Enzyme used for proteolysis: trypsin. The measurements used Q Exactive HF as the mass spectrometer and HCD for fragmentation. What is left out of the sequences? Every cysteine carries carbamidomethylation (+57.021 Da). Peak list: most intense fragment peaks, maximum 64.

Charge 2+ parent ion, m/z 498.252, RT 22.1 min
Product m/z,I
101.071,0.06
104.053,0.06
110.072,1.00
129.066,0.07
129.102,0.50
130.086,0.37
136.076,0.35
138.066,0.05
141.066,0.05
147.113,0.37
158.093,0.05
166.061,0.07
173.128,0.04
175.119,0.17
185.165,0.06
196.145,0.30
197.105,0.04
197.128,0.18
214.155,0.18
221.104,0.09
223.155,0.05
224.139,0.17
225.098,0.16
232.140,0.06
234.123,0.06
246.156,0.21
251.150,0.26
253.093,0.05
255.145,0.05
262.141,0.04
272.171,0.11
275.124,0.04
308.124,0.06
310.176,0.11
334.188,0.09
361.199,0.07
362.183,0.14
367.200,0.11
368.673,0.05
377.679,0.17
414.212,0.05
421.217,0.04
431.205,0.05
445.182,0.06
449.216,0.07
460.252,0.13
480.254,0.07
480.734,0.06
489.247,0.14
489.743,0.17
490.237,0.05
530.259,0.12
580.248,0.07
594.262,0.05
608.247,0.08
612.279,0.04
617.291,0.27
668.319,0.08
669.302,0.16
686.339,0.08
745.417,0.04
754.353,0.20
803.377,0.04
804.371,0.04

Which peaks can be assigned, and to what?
{"147.11": "y(1) +K", "310.18": "y(2) +Y", "367.20": "y(3) +G", "530.26": "y(4) +Y", "617.29": "y(5) +S", "754.35": "y(6) +H", "377.68": "y(6) 2+", "129.10": "y(1)-H2O", "130.09": "y(1)-NH3", "368.67": "y(6)-H2O 2+", "224.14": "b(2)-H2O", "361.20": "b(3)-H2O", "362.18": "b(3)-NH3", "449.22": "b(4)-NH3", "612.28": "b(5)-NH3", "668.32": "b(6)-H2O", "669.30": "b(6)-NH3", "101.07": "a(1)", "214.16": "a(2)", "489.25": "precursor-H2O 2+", "489.74": "precursor-NH3 2+", "223.16": "int(LH-CO)", "225.10": "int(HS)", "251.15": "int(LH)", "308.12": "int(SYG)", "445.18": "int(HSYG)", "110.07": "imm H", "136.08": "imm Y"}

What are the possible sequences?
QLHSYGYK
Confidence: 99%
Other possibilities: none

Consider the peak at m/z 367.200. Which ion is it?
m/z 367.200 is y(3): the last 3 residues (GYK), charge 1+.

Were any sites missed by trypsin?
No missed cleavages.

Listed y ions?
y1, y2, y3, y4, y5 and y6.